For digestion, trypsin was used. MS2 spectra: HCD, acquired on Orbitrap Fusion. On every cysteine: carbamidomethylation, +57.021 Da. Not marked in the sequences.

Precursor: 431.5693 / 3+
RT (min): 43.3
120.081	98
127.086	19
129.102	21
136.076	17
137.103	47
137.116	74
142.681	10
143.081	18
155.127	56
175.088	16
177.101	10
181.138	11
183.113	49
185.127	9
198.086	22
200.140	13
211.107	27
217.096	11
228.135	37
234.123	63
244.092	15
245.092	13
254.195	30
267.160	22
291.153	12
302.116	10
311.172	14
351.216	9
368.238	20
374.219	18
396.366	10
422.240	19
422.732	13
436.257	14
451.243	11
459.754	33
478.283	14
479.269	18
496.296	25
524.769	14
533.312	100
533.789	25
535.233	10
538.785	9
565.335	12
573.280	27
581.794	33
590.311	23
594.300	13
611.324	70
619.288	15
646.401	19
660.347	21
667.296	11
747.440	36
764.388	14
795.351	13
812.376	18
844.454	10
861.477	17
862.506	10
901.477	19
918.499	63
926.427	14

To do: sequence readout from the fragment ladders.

Neutral mass 1291.686 Da (precursor m/z 431.5693, 3+).

y ladder (C-terminus first), start = water + proton (19.018):
y1 155.127: +136.109 = K(+8.01)
y2 254.195: +99.068 = V
y3 368.238: +114.043 = N
y4 496.296: +128.058 = Q
y5 611.324: +115.028 = D
y6 747.440: +136.116 = K(+8.01)
y7 861.477: +114.037 = N
y8 918.499: +57.022 = G
From the end of the y ladder to the whole peptide (MH+): 374.19 = residues not identified by this step

Combined: <374.19>GNK(+8.01)DQNVK(+8.01). These steps give only the mass of each gap.

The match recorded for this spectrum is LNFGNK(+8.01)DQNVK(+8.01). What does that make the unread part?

The gap of 374.19 is LNF, calculated 374.195.
Total: 1291.686 Da calculated, 1291.686 Da from the precursor.

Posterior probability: 99%
Fragment assignments: imm F = 120.081, y1-18 = 137.116, y1 = 155.127, a2 = 200.140, b2-17 = 211.107, b2 = 228.135, int. DQ = 244.092, y2 = 254.195, y3-17 = 351.216, y3 = 368.238, y6^2 = 374.219, y7-18^2 = 422.240, y7-17^2 = 422.732, y8-17^2 = 451.243, y8^2 = 459.754, y4-18 = 478.283, y4-17 = 479.269, y4 = 496.296, y9-17^2 = 524.769, y10-17^2 = 581.794, y10^2 = 590.311, y5-17 = 594.300, y5 = 611.324, y6 = 747.440, y7-17 = 844.454, y7 = 861.477, y8-17 = 901.477, y8 = 918.499